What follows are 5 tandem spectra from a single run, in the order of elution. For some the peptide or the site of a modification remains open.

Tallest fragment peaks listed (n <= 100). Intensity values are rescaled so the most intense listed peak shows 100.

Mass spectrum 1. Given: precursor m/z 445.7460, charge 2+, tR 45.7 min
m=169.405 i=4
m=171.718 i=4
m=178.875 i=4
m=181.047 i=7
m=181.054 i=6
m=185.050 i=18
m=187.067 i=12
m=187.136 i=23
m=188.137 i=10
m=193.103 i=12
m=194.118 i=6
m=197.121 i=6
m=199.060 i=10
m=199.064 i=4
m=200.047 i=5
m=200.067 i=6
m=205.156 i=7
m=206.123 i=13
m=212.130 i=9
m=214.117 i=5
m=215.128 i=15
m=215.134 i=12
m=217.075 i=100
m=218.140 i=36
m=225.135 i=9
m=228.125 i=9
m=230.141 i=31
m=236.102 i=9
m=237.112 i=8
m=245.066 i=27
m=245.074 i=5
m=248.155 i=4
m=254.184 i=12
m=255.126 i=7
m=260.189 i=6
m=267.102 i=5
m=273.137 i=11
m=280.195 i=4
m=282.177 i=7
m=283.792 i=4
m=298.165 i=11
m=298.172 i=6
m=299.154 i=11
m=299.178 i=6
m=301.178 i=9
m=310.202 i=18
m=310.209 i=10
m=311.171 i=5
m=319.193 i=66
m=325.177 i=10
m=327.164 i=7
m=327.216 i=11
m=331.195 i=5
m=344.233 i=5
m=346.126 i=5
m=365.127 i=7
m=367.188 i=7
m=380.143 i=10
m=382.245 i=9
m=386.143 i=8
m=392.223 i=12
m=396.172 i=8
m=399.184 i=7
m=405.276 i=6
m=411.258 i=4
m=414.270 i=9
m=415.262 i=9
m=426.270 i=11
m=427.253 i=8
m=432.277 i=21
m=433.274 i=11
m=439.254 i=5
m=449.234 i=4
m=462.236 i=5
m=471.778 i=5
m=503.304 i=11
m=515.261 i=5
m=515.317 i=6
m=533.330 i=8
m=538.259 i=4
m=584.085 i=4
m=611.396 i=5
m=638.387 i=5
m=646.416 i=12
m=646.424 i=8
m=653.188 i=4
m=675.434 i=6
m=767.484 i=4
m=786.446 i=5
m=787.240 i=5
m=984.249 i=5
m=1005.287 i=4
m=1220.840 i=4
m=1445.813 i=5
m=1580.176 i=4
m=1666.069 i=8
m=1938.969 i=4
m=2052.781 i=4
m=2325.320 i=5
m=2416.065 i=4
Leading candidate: DELTLTKA
Chance of being right: 99%
Share of listed intensity explained: 16%
Order taken from the database: D1-E2, T6-A8
Annotation: {"245.074": "b2", "301.178": "y3-H2O", "319.193": "y3", "392.223": "b7-H2O^2", "414.270": "y4-H2O", "415.262": "y4-NH3", "432.277": "y4", "515.317": "y5-H2O", "533.330": "y5", "646.416": "y6"}

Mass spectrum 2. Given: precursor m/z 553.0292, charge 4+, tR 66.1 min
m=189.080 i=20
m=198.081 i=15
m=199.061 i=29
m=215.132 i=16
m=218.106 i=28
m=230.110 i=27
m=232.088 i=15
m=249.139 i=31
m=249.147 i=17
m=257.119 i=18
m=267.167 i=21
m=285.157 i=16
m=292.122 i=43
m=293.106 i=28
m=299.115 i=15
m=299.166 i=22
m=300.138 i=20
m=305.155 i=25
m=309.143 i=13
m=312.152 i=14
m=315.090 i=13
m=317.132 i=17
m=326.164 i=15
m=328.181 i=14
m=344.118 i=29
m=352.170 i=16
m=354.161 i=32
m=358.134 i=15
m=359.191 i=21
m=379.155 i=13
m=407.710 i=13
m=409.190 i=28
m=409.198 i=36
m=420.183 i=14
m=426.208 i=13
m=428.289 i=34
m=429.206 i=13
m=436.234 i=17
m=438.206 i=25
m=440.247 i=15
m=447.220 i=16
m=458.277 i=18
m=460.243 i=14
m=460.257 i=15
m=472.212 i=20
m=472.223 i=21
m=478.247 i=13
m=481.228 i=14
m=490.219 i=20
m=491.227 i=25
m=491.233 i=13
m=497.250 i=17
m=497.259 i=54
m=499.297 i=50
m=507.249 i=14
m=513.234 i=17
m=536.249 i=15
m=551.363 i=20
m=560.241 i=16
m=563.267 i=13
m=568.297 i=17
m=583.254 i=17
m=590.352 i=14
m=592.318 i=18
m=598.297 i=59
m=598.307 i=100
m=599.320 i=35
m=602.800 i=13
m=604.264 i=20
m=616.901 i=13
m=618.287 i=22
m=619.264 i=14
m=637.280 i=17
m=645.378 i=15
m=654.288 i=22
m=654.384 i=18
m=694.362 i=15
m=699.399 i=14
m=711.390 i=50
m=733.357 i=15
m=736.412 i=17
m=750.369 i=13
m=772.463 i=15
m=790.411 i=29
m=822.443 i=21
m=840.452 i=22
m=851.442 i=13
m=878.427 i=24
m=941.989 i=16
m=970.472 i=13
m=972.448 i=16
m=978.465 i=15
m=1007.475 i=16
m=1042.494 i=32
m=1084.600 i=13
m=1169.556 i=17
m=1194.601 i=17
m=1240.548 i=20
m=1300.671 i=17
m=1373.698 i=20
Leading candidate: ESLYQSKYEELQITAGRHG
Chance of being right: 60%
Annotation: {"312.152": "b3-H2O", "352.170": "y3-NH3", "409.198": "y4-NH3", "491.233": "b8-H2O^2", "497.259": "y5", "598.307": "y6", "604.264": "b5-NH3", "694.362": "y7-NH3", "711.390": "y7", "1240.548": "b10-NH3", "1373.698": "y12"}

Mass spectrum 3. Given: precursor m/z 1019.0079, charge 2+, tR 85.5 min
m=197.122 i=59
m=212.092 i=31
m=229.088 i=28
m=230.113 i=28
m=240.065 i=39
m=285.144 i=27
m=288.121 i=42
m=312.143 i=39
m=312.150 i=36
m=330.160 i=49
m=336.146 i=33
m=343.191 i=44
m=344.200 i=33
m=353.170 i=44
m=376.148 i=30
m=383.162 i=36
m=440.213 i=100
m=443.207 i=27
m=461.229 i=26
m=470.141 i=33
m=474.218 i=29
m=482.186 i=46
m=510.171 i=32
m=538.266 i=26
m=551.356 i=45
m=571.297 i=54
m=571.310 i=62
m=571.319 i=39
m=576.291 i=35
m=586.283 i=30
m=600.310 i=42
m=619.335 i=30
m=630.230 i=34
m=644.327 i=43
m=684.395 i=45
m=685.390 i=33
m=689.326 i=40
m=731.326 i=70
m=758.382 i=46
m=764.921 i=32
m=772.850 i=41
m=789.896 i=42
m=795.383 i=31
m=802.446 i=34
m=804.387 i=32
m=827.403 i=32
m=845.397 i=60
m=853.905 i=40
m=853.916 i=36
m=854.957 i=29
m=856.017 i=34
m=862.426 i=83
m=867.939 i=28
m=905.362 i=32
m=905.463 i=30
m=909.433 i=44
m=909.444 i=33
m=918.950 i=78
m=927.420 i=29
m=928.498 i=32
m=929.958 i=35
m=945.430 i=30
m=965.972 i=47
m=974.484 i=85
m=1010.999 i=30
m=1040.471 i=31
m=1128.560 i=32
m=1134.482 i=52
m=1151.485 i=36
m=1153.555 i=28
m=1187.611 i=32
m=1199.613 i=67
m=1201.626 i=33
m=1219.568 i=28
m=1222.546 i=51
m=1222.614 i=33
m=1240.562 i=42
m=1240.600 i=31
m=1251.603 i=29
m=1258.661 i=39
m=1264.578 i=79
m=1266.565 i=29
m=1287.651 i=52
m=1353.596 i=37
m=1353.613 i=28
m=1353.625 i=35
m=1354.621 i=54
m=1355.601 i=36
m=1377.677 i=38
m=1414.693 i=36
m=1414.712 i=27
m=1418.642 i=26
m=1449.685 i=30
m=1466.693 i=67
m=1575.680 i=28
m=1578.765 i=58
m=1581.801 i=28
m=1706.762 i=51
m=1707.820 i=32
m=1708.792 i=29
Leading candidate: DLTQLLNNMRSQYEQLA
Chance of being right: 75%
Annotation: {"312.150": "b3-H2O", "330.160": "b3", "440.213": "b4-H2O", "443.207": "y4-NH3", "571.310": "b5", "600.310": "b10^2", "684.395": "b6", "845.397": "b14-NH3^2", "853.916": "b14^2", "909.433": "b15-NH3^2", "965.972": "b16-NH3^2", "974.484": "b16^2", "1199.613": "b10", "1222.546": "y10-NH3", "1353.625": "y11", "1354.621": "y11 M+1", "1414.712": "b12", "1449.685": "y12-NH3", "1466.693": "y12", "1707.820": "y14"}

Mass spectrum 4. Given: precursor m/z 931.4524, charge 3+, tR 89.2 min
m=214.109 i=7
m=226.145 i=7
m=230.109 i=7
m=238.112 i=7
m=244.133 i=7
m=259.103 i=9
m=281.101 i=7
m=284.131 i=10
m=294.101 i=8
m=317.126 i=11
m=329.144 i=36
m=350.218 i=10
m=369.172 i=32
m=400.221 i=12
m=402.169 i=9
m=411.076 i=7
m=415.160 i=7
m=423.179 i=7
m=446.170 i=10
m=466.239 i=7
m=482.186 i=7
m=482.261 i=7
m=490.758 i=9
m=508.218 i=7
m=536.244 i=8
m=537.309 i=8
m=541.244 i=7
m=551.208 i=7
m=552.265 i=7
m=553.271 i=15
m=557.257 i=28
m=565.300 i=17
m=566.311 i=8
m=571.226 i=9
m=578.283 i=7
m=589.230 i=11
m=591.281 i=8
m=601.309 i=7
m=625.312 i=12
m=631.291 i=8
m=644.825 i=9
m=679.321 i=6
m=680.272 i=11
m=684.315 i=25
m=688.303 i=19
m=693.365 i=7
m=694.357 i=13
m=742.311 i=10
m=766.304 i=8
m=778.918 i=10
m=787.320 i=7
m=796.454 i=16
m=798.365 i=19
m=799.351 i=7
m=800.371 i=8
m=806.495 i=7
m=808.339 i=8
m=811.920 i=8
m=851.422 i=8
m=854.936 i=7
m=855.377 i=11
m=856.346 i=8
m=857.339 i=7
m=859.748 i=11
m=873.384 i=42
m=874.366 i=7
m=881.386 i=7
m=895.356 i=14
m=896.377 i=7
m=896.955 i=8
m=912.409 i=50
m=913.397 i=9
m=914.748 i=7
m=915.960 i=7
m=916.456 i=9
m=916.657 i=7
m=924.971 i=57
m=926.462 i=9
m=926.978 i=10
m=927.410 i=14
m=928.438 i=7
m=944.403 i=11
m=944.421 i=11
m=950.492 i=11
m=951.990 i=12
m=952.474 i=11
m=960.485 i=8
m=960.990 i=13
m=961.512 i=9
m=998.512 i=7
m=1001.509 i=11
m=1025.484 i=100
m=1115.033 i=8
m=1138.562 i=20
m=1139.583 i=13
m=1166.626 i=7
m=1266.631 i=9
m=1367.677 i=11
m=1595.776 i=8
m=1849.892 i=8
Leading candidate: DVNVEMNAAPGVDLTQLLNNMRSQY
Chance of being right: 99%
Share of listed intensity explained: 47%
Order taken from the database: D1-N3, V4-E5, N7-A8, P10-V12, D13-L14, R22-Y25
Annotation: {"329.144": "b3", "446.170": "int(EMNA)", "482.261": "int(PGVDL)", "536.244": "y4-NH3", "553.271": "y4", "557.257": "b5", "625.312": "y10-NH3^2", "684.315": "y5", "688.303": "b6", "798.365": "y6", "855.377": "b8-H2O", "856.346": "b8-NH3", "873.384": "b8", "895.356": "y7-NH3", "912.409": "y7", "915.960": "y16-H2O^2", "916.456": "y16-NH3^2", "924.971": "y16^2", "944.421": "b9", "951.990": "y17-NH3^2", "960.485": "y17^2", "960.990": "y17^2 M+1", "1025.484": "y8", "1138.562": "y9", "1266.631": "y10", "1367.677": "y11", "1595.776": "y13"}

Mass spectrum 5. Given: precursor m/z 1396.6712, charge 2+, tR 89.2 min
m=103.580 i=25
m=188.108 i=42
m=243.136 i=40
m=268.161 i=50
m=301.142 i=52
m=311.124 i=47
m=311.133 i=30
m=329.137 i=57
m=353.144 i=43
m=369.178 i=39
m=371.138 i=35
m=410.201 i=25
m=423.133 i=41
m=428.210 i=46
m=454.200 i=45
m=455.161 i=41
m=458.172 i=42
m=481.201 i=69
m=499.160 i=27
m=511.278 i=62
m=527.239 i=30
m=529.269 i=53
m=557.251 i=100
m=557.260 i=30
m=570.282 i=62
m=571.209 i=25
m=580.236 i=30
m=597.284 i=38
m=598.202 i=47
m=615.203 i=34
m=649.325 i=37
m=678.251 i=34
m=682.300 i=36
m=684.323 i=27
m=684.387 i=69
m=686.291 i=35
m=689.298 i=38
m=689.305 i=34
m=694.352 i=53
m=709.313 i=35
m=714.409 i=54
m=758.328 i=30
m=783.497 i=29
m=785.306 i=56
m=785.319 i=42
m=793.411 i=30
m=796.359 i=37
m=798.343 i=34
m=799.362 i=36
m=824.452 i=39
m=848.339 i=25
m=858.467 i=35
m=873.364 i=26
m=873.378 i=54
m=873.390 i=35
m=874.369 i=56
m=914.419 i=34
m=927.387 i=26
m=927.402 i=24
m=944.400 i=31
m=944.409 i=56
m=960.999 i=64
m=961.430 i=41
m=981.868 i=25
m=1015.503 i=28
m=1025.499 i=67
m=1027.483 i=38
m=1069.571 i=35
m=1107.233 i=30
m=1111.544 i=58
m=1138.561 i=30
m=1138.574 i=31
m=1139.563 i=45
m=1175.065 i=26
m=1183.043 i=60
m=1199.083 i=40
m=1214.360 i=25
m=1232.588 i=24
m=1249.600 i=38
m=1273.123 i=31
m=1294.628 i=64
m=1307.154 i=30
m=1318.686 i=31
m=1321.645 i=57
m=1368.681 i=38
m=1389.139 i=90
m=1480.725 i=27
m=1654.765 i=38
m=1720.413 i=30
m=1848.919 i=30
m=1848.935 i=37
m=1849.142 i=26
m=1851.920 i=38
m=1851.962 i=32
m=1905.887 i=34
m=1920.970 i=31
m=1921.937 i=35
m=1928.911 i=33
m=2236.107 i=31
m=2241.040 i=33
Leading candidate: DVNVEMNAAPGVDLTQLLNNMRSQY
Chance of being right: 90%
Share of listed intensity explained: 16%
Order taken from the database: D1-N3, M6-A8, P10-Q16, L18-N19, M21-Y25
Annotation: {"311.133": "b3-H2O", "410.201": "b4-H2O", "428.210": "b4", "557.260": "b5", "684.323": "y5", "785.319": "b7-NH3", "798.343": "y6", "873.378": "b8", "927.387": "b9-NH3", "944.409": "b9", "1025.499": "y8", "1138.561": "y9", "1232.588": "y22^2", "1249.600": "y10-NH3", "1654.765": "b16", "1848.935": "y16", "2236.107": "y20"}

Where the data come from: Conditions of this sample: organism: adeno-associated virus (recombinant vector); material: purified recombinant AAV vector preparation. Digestion protease: Asp-N. Measured on timsTOF fleX MALDI-2.